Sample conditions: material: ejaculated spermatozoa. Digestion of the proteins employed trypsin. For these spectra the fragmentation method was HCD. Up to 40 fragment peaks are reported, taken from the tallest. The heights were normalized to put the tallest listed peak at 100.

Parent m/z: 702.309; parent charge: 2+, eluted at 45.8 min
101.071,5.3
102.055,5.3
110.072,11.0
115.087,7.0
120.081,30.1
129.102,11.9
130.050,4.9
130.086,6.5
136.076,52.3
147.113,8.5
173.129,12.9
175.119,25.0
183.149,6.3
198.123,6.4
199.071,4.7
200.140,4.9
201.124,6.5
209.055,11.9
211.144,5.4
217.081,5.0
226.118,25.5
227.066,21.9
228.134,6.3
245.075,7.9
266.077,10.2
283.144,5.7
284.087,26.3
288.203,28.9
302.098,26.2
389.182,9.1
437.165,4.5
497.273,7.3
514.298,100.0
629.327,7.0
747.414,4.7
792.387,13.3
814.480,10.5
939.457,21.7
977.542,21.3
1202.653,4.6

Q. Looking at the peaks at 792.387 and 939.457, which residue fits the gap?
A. For a gap of 147.070, the match is phenylalanine (F), with residue mass 147.068.

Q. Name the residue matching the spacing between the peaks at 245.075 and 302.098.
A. A difference of 57.023 is observed; it matches glycine (G), residue mass 57.021.

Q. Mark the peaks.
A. immonium E (102.055) | immonium F (120.081) | a1 (130.050) | immonium Y (136.076) | y1 (175.119) | int(PI-CO) (183.149) | int(PI) (211.144) | a2 (217.081) | b2-H2O (227.066) | b2 (245.075) | b3-H2O (284.087) | b3 (302.098) | y4-NH3 (497.273) | y4 (514.298) | y5 (629.327) | y6 (792.387) | y7 (939.457)

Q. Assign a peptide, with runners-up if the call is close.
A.
1. (ac)-DSGYFYDPIER, almost certain, 99%

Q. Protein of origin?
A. Radial spoke head protein 3 homolog (RSPH3, Q86UC2), residues 418 to 428.

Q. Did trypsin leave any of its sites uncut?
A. Missed sites: 0.

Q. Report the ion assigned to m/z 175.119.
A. m/z 175.119 is due to y1, that is, the last residue (R), charge 1+.